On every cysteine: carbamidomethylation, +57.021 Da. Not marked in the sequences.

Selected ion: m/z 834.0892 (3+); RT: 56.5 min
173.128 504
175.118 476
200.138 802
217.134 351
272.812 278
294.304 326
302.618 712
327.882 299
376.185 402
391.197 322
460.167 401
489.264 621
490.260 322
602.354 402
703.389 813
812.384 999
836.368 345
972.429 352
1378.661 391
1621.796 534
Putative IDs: {"KFDVTKCPFSSNGDTITLLNDK": "90%"}
PTMs: only the fixed ones; Precursor error: +5.7 ppm; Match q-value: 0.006; Species: Aspergillus brasiliensis; Order not fixed by the main ion series: K1-D3, T5-C7, P8-I16, N20-K22
Annotation:
* 376.19 = y_3+
* 391.20 = b_3+
* 489.26 = y_4+
* 490.26 = b_4+
* 602.35 = y_5+
* 703.39 = y_6+
* 1621.80 = y_15+

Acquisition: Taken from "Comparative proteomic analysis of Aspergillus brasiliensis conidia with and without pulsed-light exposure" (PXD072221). Sample: Aspergillus brasiliensis CBS 101740. Shotgun proteomics compared Aspergillus brasiliensis conidia exposed to a high-fluence pulsed-light treatment (xenon lamp) with untreated conidia, to assess molecular alterations such as oxidative damage. Four biological replicates per condition, label-free. The sample: strain: CBS 101740; material: conidia; treatment: untreated control; dose: 0 J/cm2. Digestion: trypsin. The instrument was Q Exactive HF.